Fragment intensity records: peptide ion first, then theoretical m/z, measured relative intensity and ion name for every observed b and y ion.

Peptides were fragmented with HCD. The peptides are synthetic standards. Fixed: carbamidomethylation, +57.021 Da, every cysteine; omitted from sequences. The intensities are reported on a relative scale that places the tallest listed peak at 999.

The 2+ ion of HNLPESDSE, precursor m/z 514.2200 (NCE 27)
<peaks>
148.0604,737 y1
231.6266,37 b4^2
235.0925,791 y2
252.1091,292 b2
296.1479,94 b5^2
339.6639,34 b6^2
350.1194,61 y3
365.1932,767 b3
397.1774,43 b7^2
437.1514,61 y4
440.6934,83 b8^2
462.2459,39 b4
566.1940,24 y5
591.2885,589 b5
663.2468,184 y6
678.3206,210 b6
776.3309,83 y7
793.3475,999 b7
880.3795,476 b8
</peaks>

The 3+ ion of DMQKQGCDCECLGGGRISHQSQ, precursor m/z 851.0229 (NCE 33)
<peaks>
147.0764,864 y1
234.1084,552 y2
247.0747,566 b2
350.1747,62 y6^2
362.1670,211 y3
375.1333,477 b3
482.1866,75 b8^2
485.2467,68 y9^2
499.2259,278 y4
513.7574,151 y10^2
586.2579,190 y5
631.2868,310 b5
650.3148,143 y12^2
688.3083,104 b6
714.8361,93 y13^2
794.8514,191 y14^2
912.4646,92 y8
926.8633,118 b16^2
960.8909,589 y17^2
963.3659,164 b8
969.4861,304 y9
1024.9202,160 y18^2
1026.5076,999 y10
1026.9214,141 b18^2
1088.9677,362 y19^2
1095.4508,345 b19^2
1139.5916,278 y11
1299.6222,166 y12
</peaks>

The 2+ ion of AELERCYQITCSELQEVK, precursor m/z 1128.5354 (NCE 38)
<peaks>
147.1128,649 y1
201.0870,227 b2
246.1812,745 y2
314.1711,54 b3
375.2238,213 y3
443.2137,37 b4
503.2824,200 y4
582.2793,315 b9^2
599.3148,288 b5
616.3665,216 y5
632.8032,312 b10^2
712.8185,105 b11^2
745.4091,38 y6
759.3454,146 b6
832.4411,123 y7
922.4088,371 b7
992.4717,109 y8
1050.4673,999 b8
1093.5194,153 y9
1163.5514,886 b9
1264.5990,503 b10
1424.6296,131 b11
1511.6617,47 b12
1640.7043,302 b13
</peaks>

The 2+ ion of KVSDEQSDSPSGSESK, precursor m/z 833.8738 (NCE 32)
<peaks>
147.1128,117 y1
228.1707,322 b2
234.1448,696 y2
315.2027,215 b3
363.1874,241 y3
430.2296,380 b4
507.2409,245 y5
559.2722,197 b5
691.3257,780 y7
778.3577,999 y8
889.3898,454 b8
893.3847,271 y9
976.4218,276 b9
980.4167,640 y10
1108.4753,225 y11
1237.5178,447 y12
1352.5448,268 y13
1433.6027,238 b14
1439.5769,867 y14
1538.6453,304 y15
</peaks>

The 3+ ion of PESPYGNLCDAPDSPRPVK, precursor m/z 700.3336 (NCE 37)
<peaks>
147.1128,139 y1
227.1026,472 b2
314.1347,363 b3
342.2136,63 y6^2
343.2340,103 y3
448.2534,245 y8^2
483.7720,37 y9^2
499.3351,42 y4
574.2507,150 b5
596.3879,224 y5
621.3008,49 y11^2
631.2722,101 b6
683.4199,662 y6
745.3151,271 b7
763.3750,35 y14^2
798.4468,281 y7
858.3992,85 b8
893.4330,99 y16^2
895.4996,999 y8
936.9491,39 y17^2
966.5367,370 y9
1081.5636,230 y10
1133.4568,41 b10
1241.5942,170 y11
</peaks>

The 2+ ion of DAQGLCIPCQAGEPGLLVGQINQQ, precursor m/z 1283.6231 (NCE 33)
<peaks>
147.0764,292 y1
187.0713,131 b2
275.1350,164 y2
315.1299,178 b3
372.1514,914 b4
389.1779,439 y3
485.2354,689 b5
502.2620,197 y4
630.3206,147 y5
645.2661,625 b6
687.3420,314 y6
758.3502,353 b7
786.4105,179 y7
899.4945,143 y8
1166.6528,999 y11
</peaks>

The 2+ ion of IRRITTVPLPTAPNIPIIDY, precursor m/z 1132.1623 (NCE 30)
<peaks>
182.0812,9 y1
270.1924,12 b2
297.1081,13 y2
410.1922,33 y3
426.2935,13 b3
620.3290,174 y5
624.8929,10 b11^2
660.4115,17 b12^2
733.4131,18 y6
765.9594,93 b14^2
822.5014,125 b15^2
840.5414,47 b7
871.0278,33 b16^2
927.5698,91 b17^2
944.5088,69 y8
984.1119,87 b18^2
1015.5459,21 y9
1041.6254,999 b19^2
1213.6464,38 y11
1319.8158,33 b12
1423.7832,23 y13
1643.9955,10 b15
</peaks>

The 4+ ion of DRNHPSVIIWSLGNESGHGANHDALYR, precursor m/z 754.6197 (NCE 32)
<peaks>
175.1190,169 y1
338.1823,52 y2
354.1646,372 b6^2
403.6988,628 b7^2
404.1953,199 y11^3
460.2408,999 b8^2
508.7491,18 y9^2
514.2344,19 y14^3
516.7829,415 b9^2
522.3035,206 y4
523.2372,296 b4
577.2785,86 y10^2
605.7892,66 y11^2
609.8226,118 b10^2
637.3304,91 y5
649.3052,144 y12^2
653.3386,228 b11^2
713.8265,65 y13^2
770.8480,117 y14^2
774.3893,70 y6
799.3588,585 y15^2
806.3904,199 b7
855.9008,328 y16^2
888.4323,77 y7
899.4168,713 y17^2
919.4744,255 b8
959.4694,77 y8
992.4564,539 y18^2
1016.4908,222 y9
1032.5585,219 b9
1048.9985,173 y19^2
1105.5405,51 y20^2
1153.5497,42 y10
1210.5712,47 y11
1297.6033,58 y12
1597.7102,29 y15
</peaks>